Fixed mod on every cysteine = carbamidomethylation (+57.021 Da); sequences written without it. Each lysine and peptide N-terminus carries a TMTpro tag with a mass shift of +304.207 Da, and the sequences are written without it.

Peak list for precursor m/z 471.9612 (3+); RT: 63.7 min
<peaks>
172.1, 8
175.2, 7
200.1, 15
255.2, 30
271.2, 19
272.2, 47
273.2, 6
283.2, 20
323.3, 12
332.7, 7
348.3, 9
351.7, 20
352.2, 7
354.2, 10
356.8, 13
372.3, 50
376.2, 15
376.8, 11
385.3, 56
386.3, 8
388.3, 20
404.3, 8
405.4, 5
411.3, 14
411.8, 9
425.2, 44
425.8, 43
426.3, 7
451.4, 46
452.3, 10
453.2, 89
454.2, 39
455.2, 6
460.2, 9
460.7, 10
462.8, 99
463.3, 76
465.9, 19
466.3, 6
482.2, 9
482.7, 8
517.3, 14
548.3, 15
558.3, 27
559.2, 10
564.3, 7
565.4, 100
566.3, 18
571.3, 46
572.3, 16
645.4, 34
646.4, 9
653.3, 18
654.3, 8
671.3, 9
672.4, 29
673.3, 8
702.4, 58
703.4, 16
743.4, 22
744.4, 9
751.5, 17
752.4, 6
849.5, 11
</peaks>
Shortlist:
1) VLQGFNK, very strong
Modifications: only the fixed ones
Chemical formula: C53[13C]14H110N12[15N]4O16
Calculated mass: 1412.8637 Da
Error: -1.3 ppm
Intensity explained: 34%
Bonds covered: 6 of 6
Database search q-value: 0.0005
Protein match: Golgi-associated PDZ and coiled-coil motif-containing protein (GOPC, Q9HD26)
Location: 417-423
Protein's organism: Homo sapiens
Neutral mass: 1412.862 Da
Order taken from the database: none
Interpreted peaks:
y1 +K: 451.4
y2 +N: 565.4
y2++: 283.2
y3++ +F: 356.8
y4++ +G: 385.3
b1 +V: 404.3
b2 +L: 517.3
b3 +Q: 645.4
b4 +G: 702.4
b4++: 351.7
b5 +F: 849.5
b5++: 425.2
b6++ +N: 482.2
y2-NH3: 548.3
y1 13C: 452.3
y2 13C: 566.3
b3 13C: 646.4
b4 13C: 703.4

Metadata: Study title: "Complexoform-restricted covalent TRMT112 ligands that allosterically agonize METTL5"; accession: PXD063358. The origin of the sample is Homo sapiens. Recorded for this sample: strain: Ramos; material: cells; extract: streptavidin enrichment of probe-labelled proteins (protein-directed ABPP); method: TMT multiplex, MS3, Orbitrap; multiplexed conditions: DMSO or competitors FWG-1A, FWG-1B, FWG-2A, FWG-2B (50 µM, 3 h) followed by alkyne probes FWG-3A, FWG-3B, FWG-4A, FWG-4B (10 µM, 1 h); fraction: 10. Proteins were digested with trypsin. Dissociation method: CID. MS2 resolution: low (0.5 m/z tolerance).